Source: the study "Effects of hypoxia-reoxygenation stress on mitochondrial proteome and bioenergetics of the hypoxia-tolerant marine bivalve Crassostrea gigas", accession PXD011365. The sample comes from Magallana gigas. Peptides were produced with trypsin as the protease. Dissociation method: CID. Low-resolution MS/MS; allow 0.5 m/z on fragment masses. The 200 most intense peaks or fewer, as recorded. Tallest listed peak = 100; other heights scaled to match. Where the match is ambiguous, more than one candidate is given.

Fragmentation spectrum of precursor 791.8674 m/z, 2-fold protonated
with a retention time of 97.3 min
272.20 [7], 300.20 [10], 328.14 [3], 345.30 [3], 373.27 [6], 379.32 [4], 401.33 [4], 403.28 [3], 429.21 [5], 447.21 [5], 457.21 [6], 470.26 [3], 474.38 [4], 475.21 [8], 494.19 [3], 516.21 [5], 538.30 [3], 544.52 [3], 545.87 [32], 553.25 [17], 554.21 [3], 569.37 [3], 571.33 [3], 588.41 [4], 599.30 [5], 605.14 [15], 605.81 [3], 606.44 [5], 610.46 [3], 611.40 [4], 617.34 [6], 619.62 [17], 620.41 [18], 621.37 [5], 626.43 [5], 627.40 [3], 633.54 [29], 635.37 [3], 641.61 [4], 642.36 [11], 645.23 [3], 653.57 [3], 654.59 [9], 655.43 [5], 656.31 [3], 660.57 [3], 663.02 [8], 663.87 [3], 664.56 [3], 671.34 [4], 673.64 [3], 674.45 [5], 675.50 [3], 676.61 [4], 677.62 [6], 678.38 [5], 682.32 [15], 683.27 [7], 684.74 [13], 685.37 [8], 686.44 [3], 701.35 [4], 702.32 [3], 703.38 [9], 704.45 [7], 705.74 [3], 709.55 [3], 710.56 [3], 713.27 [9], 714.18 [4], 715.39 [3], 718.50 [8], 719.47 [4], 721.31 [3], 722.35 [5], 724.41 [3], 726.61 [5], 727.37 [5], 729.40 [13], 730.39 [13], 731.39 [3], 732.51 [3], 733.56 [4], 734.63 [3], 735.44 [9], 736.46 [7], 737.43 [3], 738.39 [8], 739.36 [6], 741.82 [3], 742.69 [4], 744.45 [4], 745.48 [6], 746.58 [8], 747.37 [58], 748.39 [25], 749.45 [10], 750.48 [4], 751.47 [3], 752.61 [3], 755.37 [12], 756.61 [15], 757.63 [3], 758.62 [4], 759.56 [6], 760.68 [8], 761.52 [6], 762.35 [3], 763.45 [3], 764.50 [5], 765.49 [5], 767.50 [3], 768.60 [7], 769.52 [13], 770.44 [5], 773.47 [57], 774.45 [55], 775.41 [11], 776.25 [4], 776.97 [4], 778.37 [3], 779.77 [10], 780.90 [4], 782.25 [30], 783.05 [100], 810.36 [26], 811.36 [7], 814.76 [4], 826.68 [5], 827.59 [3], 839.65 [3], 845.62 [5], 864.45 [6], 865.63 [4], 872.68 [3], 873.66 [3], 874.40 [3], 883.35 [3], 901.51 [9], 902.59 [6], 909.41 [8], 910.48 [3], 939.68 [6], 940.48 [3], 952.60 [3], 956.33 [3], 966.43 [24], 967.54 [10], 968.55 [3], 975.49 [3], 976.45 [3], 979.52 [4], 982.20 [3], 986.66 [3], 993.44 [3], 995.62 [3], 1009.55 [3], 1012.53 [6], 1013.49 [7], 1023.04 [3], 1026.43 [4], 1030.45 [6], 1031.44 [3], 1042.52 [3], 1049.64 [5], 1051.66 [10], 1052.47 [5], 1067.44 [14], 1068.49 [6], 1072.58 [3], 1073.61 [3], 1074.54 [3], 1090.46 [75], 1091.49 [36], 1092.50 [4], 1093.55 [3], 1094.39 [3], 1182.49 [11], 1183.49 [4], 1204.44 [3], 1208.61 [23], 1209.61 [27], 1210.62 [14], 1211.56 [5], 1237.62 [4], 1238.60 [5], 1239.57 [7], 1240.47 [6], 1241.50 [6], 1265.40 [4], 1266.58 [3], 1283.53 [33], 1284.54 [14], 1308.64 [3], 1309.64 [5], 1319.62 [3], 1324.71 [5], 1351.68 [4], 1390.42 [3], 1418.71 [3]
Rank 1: LWTDTGVQEC[Propionamide]FGR (70%)
Peak assignments: a(2) = 272.20, b(2) = 300.20, b(4) = 516.21, y(4) = 553.25, y(4) isotope = 554.21, b(5)-H2O = 599.30, b(5) = 617.34, y(11)^2+ = 642.36, y(5) = 682.32, y(5) isotope = 683.27, y(12)^2+ = 735.44, b(7)-H2O = 755.37, b(7) = 773.47, precursor-H2O^2+ = 783.05, y(6) = 810.36, y(6) isotope = 811.36, b(8) = 901.51, b(8) isotope = 902.59, y(7) = 909.41, y(7) isotope = 910.48, y(8) = 966.43, y(8) isotope = 967.54, b(9)-NH3 = 1013.49, b(9) = 1030.45, b(9) isotope = 1031.44, y(9) = 1067.44, y(9) isotope = 1068.49, y(10) = 1182.49, y(10) isotope = 1183.49, b(10) = 1204.44, y(11) = 1283.53, y(11) isotope = 1284.54, b(11) = 1351.68